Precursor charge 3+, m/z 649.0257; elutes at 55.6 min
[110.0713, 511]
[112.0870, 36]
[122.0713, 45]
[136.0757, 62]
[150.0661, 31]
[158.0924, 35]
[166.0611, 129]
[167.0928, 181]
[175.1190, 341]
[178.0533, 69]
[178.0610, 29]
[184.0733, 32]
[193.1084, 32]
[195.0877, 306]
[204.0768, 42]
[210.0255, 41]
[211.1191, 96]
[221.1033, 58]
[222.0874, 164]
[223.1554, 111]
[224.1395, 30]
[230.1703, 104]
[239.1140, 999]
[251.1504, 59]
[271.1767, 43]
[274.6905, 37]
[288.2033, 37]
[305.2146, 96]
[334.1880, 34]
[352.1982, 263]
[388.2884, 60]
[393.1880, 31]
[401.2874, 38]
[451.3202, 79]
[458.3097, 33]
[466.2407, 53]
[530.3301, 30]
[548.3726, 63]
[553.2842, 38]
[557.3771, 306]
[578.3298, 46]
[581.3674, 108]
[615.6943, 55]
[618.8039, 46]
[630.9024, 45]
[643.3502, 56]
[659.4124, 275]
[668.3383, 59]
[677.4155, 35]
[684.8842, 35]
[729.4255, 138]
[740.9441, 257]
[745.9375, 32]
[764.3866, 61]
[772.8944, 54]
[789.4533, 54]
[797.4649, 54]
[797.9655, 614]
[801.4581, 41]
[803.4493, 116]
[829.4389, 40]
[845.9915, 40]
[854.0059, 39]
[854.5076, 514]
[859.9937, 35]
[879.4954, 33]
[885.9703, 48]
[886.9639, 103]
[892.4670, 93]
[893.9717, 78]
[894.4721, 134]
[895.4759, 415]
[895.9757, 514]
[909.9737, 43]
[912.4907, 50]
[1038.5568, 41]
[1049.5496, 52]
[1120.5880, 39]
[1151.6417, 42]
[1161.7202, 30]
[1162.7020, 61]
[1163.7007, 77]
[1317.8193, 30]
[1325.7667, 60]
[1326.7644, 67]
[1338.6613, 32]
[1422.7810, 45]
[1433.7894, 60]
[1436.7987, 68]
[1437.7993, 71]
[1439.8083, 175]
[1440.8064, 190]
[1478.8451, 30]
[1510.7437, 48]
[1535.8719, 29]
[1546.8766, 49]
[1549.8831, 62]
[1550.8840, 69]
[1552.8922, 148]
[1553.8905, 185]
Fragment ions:
* 175.1190 = y1
* 288.2033 = y2
* 401.2874 = y3
* 530.3301 = y4
* 764.3866 = y13++
* 677.4155 = b4
* 879.4954 = b6
* 772.8944 = b11++
* 829.4389 = b12++
* 885.9703 = b13++
* 158.0924 = y1-NH3
* 271.1767 = y2-NH3
* 797.4649 = y6-H2O
* 912.4907 = y7-NH3
* 1049.5496 = y8-NH3
* 1120.5880 = y9-NH3
* 1338.6613 = y11-NH3
* 1510.7437 = y13-NH3
* 643.3502 = precursor-NH3+++
* 110.0713 = imm(H)
* 112.0870 = imm(R-NH3)
* 305.2146 = cleaved tag
Putative peptide: [TMTpro]-ITASMAHNREELLR
Conf.: 99%
Modified residues: a TMTpro tag on the N-terminus
Elemental formula: C76[13C]7H142N24[15N]2O25S
Error: +0.9 ppm
Share of listed intensity explained: 16%
Backbone bonds with an ion: 7 of 13
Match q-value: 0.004
Taxon: Mus musculus
Precursor neutral mass: 1944.055 Da
Residues the ladder does not order: T2-S4, M5-A6, H7-E10

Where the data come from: Organisms in this study: Acyrthosiphon pisum and Mus musculus. Sample conditions: material: tissue membrane protein fraction (pooled TMT mix of six tissues); tmt channels: kidney, heart, brain, liver, brown adipose tissue, white adipose tissue (2 replicates each), tissue mixture; extract: SDC-ACE enriched de-palmitoylated peptides; method: TMTpro labelling, high pH RP fractionation, Orbitrap Exploris 480, HCD; fraction: high pH fraction 04. The digestion used trypsin. Spectra were acquired by HCD fragmentation.